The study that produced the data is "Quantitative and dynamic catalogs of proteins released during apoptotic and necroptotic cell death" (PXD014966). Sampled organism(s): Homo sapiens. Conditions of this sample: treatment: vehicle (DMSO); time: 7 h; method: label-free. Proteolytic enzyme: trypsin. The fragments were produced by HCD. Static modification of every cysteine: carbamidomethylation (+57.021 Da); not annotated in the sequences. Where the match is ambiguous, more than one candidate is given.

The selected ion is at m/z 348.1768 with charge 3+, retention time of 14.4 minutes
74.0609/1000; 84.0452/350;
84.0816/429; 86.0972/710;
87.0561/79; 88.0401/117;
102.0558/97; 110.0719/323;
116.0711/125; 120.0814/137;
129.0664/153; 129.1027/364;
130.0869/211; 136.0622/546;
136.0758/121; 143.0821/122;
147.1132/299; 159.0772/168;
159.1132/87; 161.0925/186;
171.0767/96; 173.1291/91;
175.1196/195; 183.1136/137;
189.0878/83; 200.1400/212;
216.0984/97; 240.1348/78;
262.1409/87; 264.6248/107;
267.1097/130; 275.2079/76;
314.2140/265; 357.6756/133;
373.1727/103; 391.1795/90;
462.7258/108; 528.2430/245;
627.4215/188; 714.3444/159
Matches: {"TNLSVHEDK": 0.99}
Chemical formula: C43H71N13O17 | Precursor error: -0.5 ppm | Share of listed intensity explained: 63% | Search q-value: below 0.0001 | Neutral mass: 1041.509 Da | Residues the ladder does not order: T1-N2, S4-V5
Peak annotations:
74.0609,y1++
86.0972,L/I immonium
84.0816,K-NH3 immonium
129.1027,y1-H2O
84.0452,E-H2O immonium
110.0719,H immonium
147.1132,y1
528.2430,y4
130.0869,y1-NH3
714.3444,y6
357.6756,y6++
267.1097,internal-HE
88.0401,D immonium
462.7258,y8-NH3++
264.6248,y4++
373.1727,y3-H2O
216.0984,b2
102.0558,E immonium
391.1795,y3
262.1409,y2
87.0561,N immonium